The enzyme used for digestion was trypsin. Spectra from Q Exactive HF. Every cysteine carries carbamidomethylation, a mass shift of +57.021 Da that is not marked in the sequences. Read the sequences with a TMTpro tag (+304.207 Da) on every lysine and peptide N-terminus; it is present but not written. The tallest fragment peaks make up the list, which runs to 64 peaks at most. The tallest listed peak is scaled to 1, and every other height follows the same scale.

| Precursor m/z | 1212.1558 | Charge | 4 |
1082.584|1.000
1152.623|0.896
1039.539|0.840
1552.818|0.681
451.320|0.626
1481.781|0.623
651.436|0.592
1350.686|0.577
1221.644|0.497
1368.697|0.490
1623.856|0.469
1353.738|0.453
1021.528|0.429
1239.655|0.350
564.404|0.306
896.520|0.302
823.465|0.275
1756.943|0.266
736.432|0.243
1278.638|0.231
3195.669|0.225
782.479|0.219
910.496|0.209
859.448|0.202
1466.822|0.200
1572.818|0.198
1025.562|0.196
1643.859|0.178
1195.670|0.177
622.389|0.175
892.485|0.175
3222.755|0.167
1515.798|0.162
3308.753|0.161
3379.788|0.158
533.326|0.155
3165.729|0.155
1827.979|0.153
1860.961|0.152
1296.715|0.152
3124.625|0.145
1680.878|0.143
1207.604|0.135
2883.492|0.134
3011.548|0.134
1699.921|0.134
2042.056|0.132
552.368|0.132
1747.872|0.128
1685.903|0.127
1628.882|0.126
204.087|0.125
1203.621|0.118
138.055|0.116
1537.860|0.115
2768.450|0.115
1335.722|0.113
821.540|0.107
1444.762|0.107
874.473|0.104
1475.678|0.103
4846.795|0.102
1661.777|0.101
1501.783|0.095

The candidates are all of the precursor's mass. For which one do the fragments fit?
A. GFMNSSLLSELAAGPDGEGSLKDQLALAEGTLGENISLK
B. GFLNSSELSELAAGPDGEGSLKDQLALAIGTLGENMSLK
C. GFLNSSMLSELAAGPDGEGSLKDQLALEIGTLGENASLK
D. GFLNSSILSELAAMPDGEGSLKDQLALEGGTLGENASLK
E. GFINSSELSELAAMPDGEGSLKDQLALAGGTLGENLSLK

B

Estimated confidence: 99%
Explained peaks:
y1	451.320
y2	564.404
y3	651.436
y4	782.479
y5	896.520
y6	1025.562
y7	1082.584
y8	1195.670
y9	1296.715
y10	1353.738
y11	1466.822
y12	1537.860
y25	3165.729
y26	3222.755
b3	622.389
b4	736.432
b5	823.465
b6	910.496
b7	1039.539
b8	1152.623
b9	1239.655
b10	1368.697
b11	1481.781
b12	1552.818
b13	1623.856
b14	1680.878
b22	2768.450
b23	2883.492
b24	3011.548
b25	3124.625
b26	3195.669
b27	3308.753
b28	3379.788
y10-H2O	1335.722
b6-H2O	892.485
b7-H2O	1021.528
b9-H2O	1221.644
b10-H2O	1350.686